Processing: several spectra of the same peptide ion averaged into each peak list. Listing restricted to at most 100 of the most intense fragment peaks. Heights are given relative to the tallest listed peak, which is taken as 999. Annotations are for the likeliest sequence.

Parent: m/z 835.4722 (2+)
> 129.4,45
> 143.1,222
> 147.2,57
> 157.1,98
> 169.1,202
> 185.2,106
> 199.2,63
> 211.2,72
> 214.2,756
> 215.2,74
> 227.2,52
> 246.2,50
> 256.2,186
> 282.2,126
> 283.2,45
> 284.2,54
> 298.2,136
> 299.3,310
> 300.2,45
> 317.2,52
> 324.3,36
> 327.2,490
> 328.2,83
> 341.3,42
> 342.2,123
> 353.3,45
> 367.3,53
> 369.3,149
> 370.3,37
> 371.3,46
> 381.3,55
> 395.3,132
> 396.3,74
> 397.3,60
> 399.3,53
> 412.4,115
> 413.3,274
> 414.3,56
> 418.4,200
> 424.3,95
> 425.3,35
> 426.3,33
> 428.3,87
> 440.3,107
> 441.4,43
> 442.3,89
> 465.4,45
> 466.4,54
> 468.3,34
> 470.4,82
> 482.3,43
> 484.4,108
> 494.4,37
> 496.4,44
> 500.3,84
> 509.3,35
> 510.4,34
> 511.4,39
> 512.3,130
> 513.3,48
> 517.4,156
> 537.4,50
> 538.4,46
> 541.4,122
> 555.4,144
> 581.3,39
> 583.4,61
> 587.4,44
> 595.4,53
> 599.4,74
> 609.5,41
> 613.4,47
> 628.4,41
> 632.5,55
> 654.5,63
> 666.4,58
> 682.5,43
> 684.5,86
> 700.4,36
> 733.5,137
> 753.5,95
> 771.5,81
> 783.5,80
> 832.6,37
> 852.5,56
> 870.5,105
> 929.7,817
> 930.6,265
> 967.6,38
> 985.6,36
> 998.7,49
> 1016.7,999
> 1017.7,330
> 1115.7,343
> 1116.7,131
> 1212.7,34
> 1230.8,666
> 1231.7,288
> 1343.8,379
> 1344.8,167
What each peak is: y1 at 147.2 | y2 at 246.2 | y3 at 317.2 | y4 at 418.4 | y5 at 517.4 | y6 at 632.5 | y7 at 733.5 | y8 at 832.6 | y9 at 929.7 | y9^2+ at 465.4 | y10 at 1016.7 | y11 at 1115.7 | y12 at 1230.8 | y13 at 1343.8 | b2 at 143.1 | b3 at 214.2 | b4 at 327.2 | b5 at 440.3 | b6 at 555.4 | b7 at 654.5 | y10-H2O at 998.7 | y12-H2O at 1212.7 | b6-H2O at 537.4 | a5 at 412.4 | y3-H2O or a4 at 299.3 | b5 M+1 at 441.4 | y9 M+1 at 930.6 | y10 M+1 at 1017.7 | y11 M+1 at 1116.7 | y12 M+1 at 1231.7 | y13 M+1 at 1344.8
Putative peptide: AAALLDVSPVTDVTAVK [near certain]
Residues whose order the peaks leave open: none

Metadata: The sample was prepared from Zea mays. Fragmented by HCD. MS2 resolution: low (0.5 m/z tolerance).